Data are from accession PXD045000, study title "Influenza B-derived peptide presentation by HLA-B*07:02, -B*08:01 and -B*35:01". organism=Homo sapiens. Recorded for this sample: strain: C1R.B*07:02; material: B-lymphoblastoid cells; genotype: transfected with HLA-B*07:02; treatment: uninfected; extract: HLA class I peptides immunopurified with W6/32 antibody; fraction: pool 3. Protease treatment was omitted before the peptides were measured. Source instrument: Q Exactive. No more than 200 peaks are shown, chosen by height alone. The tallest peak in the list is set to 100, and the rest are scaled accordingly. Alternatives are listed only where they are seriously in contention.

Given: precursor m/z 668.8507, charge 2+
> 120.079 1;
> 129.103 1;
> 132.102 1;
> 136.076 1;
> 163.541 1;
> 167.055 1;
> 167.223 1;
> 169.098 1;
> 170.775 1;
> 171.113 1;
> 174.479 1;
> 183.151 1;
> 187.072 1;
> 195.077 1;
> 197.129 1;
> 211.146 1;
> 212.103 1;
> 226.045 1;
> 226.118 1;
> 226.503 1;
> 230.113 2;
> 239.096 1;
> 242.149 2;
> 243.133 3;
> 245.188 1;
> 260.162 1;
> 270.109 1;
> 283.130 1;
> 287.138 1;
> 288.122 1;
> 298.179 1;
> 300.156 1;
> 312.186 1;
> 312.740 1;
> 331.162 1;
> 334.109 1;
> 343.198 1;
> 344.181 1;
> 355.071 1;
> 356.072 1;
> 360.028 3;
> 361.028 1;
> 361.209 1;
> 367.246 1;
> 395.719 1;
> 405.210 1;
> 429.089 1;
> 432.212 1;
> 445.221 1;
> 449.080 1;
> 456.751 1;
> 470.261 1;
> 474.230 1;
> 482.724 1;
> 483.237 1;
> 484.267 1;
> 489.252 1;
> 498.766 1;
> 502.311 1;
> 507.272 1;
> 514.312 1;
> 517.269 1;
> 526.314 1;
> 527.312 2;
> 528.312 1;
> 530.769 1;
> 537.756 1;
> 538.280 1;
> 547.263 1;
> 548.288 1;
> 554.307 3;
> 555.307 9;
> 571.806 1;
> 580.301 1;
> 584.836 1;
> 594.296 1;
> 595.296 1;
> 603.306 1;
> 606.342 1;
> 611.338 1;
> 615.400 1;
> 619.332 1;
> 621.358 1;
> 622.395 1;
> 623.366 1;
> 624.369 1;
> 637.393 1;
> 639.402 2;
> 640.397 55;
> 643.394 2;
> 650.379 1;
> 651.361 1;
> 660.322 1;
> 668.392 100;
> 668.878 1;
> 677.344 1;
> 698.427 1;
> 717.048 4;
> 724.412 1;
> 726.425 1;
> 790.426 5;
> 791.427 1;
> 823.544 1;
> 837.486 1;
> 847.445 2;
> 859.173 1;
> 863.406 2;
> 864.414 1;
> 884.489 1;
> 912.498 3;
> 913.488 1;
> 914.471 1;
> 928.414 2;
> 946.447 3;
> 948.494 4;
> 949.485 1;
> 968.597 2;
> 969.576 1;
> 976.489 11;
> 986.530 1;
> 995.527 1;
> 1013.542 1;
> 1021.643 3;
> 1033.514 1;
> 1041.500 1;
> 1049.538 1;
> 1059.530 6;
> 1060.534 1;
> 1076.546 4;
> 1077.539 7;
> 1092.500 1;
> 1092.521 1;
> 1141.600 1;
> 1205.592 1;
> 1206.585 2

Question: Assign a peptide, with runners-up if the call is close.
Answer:
1) LPRYLM[Oxidation]GETQL	99%

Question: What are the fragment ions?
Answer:
m/z 132.102: y_1
m/z 136.076: Imm-Y
m/z 183.151: a_2
m/z 211.146: b_2
m/z 242.149: y_2-18
m/z 243.133: y_2-17
m/z 260.162: y_2
m/z 270.109: int. GET-18
m/z 288.122: int. GET
m/z 334.109: int. M[Oxidation]GE
m/z 343.198: y_3-18
m/z 344.181: y_3-17
m/z 361.209: y_3
m/z 367.246: b_3
m/z 395.719: b_6^2
m/z 530.769: b_9-17^2
m/z 547.263: y_5
m/z 594.296: b_10-18^2
m/z 603.306: b_10^2
m/z 615.400: a_5
m/z 643.394: b_5
m/z 677.344: int. PRYLM[Oxidation]
m/z 726.425: b_6-64
m/z 790.426: b_6
m/z 791.427: b_6+i
m/z 847.445: b_7
m/z 912.498: b_8-64
m/z 948.494: a_8
m/z 976.489: b_8
m/z 1013.542: b_9-64
m/z 1049.538: a_9
m/z 1059.530: b_9-18
m/z 1060.534: b_9-18+i
m/z 1077.539: b_9
m/z 1141.600: b_10-64
m/z 1205.592: b_10
m/z 1206.585: y_10-17

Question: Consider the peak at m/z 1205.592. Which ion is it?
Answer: m/z 1205.592 is b_10: the first 10 residues (LPRYLMGETQ), charge 1+.

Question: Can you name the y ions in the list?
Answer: y1, y2, y3 and y5.